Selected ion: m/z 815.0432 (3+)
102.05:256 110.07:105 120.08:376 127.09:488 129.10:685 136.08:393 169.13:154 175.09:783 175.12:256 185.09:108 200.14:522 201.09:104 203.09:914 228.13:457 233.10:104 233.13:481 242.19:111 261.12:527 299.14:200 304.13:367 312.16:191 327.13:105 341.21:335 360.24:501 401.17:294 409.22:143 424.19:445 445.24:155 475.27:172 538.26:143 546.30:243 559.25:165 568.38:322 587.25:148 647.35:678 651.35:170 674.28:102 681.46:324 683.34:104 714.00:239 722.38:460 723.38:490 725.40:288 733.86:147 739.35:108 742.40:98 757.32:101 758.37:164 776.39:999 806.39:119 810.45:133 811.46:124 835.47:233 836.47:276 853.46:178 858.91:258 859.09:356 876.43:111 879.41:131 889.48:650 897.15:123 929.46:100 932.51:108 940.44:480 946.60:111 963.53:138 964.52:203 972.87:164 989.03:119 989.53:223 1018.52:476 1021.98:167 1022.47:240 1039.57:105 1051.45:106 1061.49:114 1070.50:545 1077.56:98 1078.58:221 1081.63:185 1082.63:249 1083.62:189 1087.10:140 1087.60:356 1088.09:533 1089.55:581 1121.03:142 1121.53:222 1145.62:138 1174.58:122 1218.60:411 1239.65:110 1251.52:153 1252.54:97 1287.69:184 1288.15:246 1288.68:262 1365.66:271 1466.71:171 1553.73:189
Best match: AMTPYYYSTFEAEIETADGKR, probability 99%
Modified residues: none; Elemental formula: C109H159N25O37S; Monoisotopic mass: 2442.1049 Da; Cleavages seen: 18 of 20; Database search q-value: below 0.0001; Protein: Carbamoyl-phosphate synthase, large subunit (Celly_0164, F0RGH4); Protein positions: 537-557; Protein's organism: Cellulophaga lytica; Precursor neutral mass: 2442.108 Da
Fragment assignments: 102.05 imm. E, 120.08 imm. F, 136.08 imm. Y, 175.09 a2, 175.12 y1, 201.09 internal EA, 203.09 b2, 233.10 internal MT, 233.13 internal PY-CO, 261.12 internal PY, 299.14 internal YY-CO, 304.13 b3, 327.13 internal YY, 360.24 y3, 424.19 internal PYY, 445.24 y8(2+), 475.27 y4, 546.30 y5, 587.25 internal PYYY, 647.35 y6, 674.28 internal PYYYS, 683.34 y12(2+), 714.00 y18(3+), 733.86 y13(2+), 758.37 y7-H2O, 776.39 y7, 858.91 y15(2+), 889.48 y8, 940.44 y16(2+), 1018.52 y9, 1021.98 y17(2+), 1061.49 y18-H2O(2+), 1070.50 y18(2+), 1089.55 y10, 1121.03 y19(2+), 1121.53 y19(2+) iso1, 1218.60 y11, 1365.66 y12, 1466.71 y13, 1553.73 y14

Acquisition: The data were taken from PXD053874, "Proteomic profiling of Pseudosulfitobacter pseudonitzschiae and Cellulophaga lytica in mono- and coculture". The study covers Cellulophaga lytica and Pseudosulfitobacter pseudonitzschiae. The sample: material: cells from agar colonies; medium: RMAR agar (1.2% agar). The proteins had been digested by trypsin. Instrument: Orbitrap Exploris 480; fragmentation: HCD.